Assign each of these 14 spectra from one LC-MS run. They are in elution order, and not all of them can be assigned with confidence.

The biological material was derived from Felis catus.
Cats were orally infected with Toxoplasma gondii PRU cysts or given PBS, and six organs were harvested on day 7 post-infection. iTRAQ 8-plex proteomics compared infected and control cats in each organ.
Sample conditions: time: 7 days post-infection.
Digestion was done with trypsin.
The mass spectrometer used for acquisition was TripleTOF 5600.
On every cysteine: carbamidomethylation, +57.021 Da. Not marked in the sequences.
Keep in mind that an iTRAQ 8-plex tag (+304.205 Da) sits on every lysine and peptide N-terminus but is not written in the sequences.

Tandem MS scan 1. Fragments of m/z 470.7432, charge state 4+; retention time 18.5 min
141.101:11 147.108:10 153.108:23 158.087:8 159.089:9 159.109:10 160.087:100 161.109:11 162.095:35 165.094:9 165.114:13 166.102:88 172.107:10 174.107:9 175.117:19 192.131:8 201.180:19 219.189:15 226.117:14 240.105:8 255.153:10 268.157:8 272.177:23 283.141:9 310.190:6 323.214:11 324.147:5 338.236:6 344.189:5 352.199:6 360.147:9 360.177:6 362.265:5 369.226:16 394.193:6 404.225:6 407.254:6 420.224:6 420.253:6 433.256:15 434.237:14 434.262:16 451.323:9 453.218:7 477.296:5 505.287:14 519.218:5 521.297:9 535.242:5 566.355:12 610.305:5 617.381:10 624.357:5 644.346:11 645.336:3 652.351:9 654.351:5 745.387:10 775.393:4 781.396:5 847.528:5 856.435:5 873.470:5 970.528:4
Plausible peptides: unidentified

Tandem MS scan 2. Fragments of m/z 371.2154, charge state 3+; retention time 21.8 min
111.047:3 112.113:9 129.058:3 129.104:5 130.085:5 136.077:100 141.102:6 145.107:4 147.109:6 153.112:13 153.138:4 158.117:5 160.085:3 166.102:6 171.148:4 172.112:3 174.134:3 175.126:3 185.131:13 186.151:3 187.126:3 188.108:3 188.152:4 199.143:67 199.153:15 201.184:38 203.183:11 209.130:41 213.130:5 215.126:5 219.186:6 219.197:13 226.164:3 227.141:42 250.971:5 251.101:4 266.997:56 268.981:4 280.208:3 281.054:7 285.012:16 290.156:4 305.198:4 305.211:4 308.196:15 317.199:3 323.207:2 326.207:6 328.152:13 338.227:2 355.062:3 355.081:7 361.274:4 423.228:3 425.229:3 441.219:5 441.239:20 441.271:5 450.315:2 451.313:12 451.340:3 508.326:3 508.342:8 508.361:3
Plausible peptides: unknown

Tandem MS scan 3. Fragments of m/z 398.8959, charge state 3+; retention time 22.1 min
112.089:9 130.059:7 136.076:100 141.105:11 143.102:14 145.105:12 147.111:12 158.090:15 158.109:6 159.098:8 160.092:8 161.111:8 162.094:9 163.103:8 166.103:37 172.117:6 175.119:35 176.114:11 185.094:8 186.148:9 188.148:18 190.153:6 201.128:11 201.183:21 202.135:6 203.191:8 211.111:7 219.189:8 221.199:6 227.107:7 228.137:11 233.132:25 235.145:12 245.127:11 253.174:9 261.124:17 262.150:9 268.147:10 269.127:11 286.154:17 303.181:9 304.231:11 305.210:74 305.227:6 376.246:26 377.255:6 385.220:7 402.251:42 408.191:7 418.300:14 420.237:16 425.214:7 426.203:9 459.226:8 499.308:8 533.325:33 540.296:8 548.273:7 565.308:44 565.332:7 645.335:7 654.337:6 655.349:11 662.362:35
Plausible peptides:
1. LDPYVQR, 95%
PTMs: only the fixed ones
Bond coverage: 6 of 6
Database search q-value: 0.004
Explained peaks:
112.089  imm. R-NH3
136.076  imm. Y
158.090  y1-NH3
175.119  y1
286.154  y2-NH3
303.181  y2
385.220  y3-NH3
402.251  y3
418.300  b1
533.325  b2
548.273  y4-NH3
565.308  y4
645.335  y5-NH3
662.362  y5

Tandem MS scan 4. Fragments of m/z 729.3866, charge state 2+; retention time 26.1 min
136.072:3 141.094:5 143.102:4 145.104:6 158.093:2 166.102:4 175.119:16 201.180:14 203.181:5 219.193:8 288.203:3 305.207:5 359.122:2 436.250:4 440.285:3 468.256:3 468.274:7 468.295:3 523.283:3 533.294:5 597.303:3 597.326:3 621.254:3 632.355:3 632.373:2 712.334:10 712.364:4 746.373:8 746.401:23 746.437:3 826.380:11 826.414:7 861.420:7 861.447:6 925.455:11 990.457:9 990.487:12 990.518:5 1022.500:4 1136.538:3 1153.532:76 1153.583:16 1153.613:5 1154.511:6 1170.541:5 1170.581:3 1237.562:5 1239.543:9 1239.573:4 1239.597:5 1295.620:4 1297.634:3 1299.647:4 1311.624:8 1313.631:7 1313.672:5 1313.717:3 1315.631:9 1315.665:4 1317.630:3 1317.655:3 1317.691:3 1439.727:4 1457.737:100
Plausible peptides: no peptide assigned

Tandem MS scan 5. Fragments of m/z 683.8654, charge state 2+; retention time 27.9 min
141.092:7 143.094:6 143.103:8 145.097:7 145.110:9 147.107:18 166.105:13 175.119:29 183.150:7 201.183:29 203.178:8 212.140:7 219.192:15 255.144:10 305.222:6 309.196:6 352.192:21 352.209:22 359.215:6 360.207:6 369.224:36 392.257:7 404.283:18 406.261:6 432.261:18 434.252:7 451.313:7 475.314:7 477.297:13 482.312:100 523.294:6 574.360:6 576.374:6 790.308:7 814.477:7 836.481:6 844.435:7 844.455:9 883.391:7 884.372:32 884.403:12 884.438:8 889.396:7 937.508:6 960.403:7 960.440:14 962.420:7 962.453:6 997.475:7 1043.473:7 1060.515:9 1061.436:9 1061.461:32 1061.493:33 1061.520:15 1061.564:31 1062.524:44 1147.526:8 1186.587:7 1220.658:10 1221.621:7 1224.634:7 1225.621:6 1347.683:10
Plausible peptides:
1. SMPSLDLSGR, 35%
Explained peaks:
175.119  y1
432.261  y4
523.294  b2
844.455  y8

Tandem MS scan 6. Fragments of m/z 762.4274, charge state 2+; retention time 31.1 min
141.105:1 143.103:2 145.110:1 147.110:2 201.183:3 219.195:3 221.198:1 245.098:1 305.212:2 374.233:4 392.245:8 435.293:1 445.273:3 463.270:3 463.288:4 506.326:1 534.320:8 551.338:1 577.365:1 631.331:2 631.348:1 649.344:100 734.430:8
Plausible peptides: no confident match

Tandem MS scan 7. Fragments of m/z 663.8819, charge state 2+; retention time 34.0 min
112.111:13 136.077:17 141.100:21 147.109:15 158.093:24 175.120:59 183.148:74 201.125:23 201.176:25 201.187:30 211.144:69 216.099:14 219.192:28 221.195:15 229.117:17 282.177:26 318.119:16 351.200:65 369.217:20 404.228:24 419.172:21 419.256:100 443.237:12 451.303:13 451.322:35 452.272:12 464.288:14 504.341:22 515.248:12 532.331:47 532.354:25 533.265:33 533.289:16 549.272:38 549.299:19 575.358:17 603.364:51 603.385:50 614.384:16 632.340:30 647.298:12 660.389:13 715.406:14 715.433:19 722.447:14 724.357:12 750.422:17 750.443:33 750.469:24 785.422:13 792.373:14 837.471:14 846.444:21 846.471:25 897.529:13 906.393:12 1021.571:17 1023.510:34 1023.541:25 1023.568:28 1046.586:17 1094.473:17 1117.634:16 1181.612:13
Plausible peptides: no confident match

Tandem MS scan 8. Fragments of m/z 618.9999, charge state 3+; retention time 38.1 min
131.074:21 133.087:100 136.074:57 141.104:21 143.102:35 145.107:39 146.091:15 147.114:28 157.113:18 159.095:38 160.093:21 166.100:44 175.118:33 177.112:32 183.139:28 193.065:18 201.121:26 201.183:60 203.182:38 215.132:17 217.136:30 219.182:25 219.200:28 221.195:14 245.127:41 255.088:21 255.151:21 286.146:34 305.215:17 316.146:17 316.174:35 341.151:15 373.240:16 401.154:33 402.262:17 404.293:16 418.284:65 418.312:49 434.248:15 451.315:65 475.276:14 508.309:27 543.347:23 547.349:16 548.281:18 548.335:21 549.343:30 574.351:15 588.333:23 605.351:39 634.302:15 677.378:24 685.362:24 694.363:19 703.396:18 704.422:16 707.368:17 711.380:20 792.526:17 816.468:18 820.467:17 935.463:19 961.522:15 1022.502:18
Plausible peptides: unidentified

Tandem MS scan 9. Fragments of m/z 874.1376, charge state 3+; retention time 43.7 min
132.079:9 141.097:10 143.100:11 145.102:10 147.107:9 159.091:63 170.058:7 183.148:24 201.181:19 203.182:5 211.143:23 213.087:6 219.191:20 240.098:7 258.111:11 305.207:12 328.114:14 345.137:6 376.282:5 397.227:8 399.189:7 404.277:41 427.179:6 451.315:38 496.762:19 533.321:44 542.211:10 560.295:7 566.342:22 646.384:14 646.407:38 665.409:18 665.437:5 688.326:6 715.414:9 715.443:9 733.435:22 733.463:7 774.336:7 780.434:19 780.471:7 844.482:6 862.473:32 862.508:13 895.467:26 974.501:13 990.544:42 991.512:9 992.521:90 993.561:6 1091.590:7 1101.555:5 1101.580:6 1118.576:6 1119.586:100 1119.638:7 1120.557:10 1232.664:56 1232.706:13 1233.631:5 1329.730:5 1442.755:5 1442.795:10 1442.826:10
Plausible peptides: no confident match

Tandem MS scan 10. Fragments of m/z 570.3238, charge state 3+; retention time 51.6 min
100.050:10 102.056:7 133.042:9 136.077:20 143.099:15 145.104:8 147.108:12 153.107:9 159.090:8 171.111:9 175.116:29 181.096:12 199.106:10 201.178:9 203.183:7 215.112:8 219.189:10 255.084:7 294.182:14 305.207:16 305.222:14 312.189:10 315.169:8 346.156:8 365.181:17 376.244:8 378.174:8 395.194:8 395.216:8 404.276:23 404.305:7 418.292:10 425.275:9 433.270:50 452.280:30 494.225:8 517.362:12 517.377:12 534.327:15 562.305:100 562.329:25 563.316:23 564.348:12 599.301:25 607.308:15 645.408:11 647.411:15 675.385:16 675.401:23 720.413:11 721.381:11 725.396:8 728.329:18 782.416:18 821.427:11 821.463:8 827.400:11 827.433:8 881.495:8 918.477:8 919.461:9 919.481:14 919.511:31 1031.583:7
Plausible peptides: no peptide assigned

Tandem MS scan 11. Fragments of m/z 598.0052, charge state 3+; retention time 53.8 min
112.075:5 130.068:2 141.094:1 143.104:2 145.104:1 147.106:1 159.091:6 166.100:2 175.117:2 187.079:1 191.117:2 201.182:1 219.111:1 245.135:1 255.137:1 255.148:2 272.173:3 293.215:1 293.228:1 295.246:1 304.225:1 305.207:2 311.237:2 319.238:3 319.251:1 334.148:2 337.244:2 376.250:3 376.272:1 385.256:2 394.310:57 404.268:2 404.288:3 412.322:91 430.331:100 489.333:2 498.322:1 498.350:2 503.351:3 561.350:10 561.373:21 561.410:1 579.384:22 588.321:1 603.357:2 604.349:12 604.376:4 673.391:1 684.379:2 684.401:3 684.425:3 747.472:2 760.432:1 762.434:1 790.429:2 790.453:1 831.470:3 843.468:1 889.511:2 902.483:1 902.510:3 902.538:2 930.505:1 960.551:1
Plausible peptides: unassigned

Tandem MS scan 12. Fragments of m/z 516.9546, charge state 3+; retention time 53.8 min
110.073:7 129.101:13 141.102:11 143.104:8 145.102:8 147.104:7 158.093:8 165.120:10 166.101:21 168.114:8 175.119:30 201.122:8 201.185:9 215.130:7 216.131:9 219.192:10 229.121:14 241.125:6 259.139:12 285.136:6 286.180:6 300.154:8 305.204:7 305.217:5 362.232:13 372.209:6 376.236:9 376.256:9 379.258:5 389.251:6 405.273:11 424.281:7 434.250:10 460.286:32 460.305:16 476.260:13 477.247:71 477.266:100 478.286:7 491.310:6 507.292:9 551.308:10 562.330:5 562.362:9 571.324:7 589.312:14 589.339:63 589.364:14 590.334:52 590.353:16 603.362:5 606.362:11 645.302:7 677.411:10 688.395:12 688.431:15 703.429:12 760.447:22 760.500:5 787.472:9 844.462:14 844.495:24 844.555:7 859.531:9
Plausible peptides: no confident match
Seems to contain ions of: GDLIGVVEALTR [z=3] - y1 175.119, y3 389.251, y4 460.286, y6 688.395, b4 703.429, b5 760.447, y7 787.472, y8 844.495

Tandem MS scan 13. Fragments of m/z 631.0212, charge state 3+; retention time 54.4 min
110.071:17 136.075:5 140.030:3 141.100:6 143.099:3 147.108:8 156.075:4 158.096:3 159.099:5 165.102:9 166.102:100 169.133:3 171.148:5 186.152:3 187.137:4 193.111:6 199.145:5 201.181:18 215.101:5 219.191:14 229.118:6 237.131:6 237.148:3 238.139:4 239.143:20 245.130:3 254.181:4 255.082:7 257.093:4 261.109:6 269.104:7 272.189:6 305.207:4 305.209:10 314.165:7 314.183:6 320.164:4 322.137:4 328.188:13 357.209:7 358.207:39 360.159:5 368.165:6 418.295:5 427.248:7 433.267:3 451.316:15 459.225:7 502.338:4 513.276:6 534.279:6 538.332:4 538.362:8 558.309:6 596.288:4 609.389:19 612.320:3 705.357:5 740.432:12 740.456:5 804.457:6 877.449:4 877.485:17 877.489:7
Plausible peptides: no peptide assigned

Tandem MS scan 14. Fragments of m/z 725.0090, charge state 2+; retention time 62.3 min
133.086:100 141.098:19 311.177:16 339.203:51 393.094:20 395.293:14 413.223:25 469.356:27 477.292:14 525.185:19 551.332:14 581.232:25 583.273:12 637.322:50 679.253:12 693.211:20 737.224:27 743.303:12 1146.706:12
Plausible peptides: unknown